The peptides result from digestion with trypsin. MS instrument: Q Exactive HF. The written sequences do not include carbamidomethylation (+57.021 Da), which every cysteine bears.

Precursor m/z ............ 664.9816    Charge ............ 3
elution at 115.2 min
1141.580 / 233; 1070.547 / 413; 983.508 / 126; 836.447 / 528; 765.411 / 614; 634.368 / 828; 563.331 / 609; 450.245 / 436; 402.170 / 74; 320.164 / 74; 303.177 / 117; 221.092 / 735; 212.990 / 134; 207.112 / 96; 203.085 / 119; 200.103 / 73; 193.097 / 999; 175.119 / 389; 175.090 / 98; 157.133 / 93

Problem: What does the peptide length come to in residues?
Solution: Peptide length = 18 residues.

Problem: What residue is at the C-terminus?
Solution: R (arginine).

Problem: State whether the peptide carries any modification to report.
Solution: No, there is none to report.

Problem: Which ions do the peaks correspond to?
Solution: y1 175.12 | y2 303.18 | y3 450.25 | y4 563.33 | y5 634.37 | y6 765.41 | y7 836.45 | y8 983.51 | y9 1070.55 | y10 1141.58 | b2 221.09 | b3 320.16 | b2-H2O 203.09 | a2 193.10 | int(AQ) 200.10

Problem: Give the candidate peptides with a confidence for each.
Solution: GYVSDAQMASFAMAIFQR - confident

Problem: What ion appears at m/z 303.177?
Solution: Identity of m/z 303.177: y2 - the last 2 residues (QR), charge 1+.